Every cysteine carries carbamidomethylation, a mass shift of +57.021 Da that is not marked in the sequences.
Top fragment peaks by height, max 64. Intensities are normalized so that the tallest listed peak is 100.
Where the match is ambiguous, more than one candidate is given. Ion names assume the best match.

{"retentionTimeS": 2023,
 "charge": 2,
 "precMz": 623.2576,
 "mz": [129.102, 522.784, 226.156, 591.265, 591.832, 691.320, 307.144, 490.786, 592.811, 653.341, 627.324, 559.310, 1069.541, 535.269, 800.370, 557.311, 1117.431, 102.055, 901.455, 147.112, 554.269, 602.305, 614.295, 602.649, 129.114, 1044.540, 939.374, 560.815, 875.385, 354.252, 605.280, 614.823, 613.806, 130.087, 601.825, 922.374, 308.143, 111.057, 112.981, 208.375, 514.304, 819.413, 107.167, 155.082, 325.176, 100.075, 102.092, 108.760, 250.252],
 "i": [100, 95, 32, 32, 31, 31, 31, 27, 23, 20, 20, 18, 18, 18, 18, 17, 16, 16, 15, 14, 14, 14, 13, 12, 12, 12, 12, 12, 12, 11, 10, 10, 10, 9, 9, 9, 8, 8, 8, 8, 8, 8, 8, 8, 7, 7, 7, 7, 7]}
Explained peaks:
147.112 → y1+
307.144 → y2+
1117.431 → y10+
939.374 → b9+
129.102 → y1-H2O+
130.087 → y1-NH3+
922.374 → y9-CH4SO+
Top candidate: KMTGAGMM[Oxidation]DCK (confidence 40%); KMTGAGM[Oxidation]MDCK (confidence 35%); KM[Oxidation]TGAGMMDCK (confidence 15%)
Same sequence; the site is what is uncertain.
Precursor neutral mass: 1244.501 Da
Probable second peptide in the scan: RPDGQVM[Oxidation]PAGDTNPNKR (3+), giving b5+ 554.269, b6+ 653.341, b7+ 800.370, y8+ 901.455, y10+ 1069.541

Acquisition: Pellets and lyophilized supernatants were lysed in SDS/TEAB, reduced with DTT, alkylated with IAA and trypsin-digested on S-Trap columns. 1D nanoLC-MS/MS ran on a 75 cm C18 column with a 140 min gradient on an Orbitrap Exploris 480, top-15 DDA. Cleavage enzyme: trypsin. Run on Orbitrap Exploris 480, fragmented with HCD.